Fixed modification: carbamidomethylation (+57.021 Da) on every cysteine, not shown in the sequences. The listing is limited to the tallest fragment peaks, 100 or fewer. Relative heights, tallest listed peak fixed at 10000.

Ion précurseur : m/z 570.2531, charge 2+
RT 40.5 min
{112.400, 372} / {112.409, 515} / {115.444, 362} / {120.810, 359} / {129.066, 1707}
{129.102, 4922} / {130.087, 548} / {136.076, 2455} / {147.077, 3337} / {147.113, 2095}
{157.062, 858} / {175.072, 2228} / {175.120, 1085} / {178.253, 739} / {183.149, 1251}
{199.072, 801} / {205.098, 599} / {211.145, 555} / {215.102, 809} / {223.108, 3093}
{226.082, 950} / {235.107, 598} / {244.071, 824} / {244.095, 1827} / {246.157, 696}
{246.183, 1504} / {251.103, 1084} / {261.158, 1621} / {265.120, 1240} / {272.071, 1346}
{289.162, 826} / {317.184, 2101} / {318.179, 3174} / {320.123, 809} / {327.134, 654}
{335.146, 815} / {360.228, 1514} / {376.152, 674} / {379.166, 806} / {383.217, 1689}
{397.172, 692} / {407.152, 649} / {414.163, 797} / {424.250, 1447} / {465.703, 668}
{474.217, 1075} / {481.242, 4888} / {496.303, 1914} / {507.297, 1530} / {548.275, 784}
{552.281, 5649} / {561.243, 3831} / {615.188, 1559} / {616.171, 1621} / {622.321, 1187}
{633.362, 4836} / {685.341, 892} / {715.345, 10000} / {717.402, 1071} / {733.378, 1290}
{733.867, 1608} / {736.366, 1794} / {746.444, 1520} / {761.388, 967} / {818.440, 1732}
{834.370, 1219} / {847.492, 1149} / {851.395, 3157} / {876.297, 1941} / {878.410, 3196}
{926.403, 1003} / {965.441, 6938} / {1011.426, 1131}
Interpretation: SSSYYAYGNK - 0.99
Mods: none; Molecular formula: C51H70N12O18; Calculated mass: 1138.4931 Da; Error: -1.3 ppm; Bonds covered: 8 of 9; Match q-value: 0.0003; Protein match: Peptidase A1 domain-containing protein (asp-14, Q94271); Position in protein: 92-101; Taxon: Caenorhabditis elegans; Precursor neutral mass: 1138.492 Da; Residues the ladder does not order: none
Peaks accounted for:
- 129.10: y(1)-H2O
- 130.09: y(1)-NH3
- 136.08: immonium Y
- 147.08: a(2)
- 147.11: y(1)
- 157.06: b(2)-H2O
- 175.07: b(2)
- 223.11: SY-CO internal
- 235.11: YA internal
- 244.10: b(3)-H2O
- 251.10: SY internal
- 261.16: y(2)
- 318.18: y(3)
- 327.13: YY internal
- 474.22: y(8)-H2O²⁺
- 481.24: y(4)
- 552.28: y(5)
- 715.35: y(6)
- 878.41: y(7)
- 965.44: y(8)
Probably mixed in: QCDNDFNVK, charge 2, m/z 570.24; its peaks: y(2) 246.18, y(3) 360.23, y(4) 507.30, y(5) 622.32, y(6) 736.37, y(7) 851.40, y(8) 1011.43

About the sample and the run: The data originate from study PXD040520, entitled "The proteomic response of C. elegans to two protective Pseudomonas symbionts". The sample is from Caenorhabditis elegans. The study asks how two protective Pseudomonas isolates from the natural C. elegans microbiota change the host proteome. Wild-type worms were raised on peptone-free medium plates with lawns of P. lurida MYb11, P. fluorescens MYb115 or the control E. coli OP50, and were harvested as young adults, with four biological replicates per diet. Experimental condition: material: whole body; genotype: wild type; treatment: Escherichia coli OP50 (control); time: 12 h post L4 (young adult); medium: peptone-free medium plates. The proteins underwent trypsin digestion. Spectra were acquired by HCD fragmentation; the instrument was Orbitrap Fusion Lumos.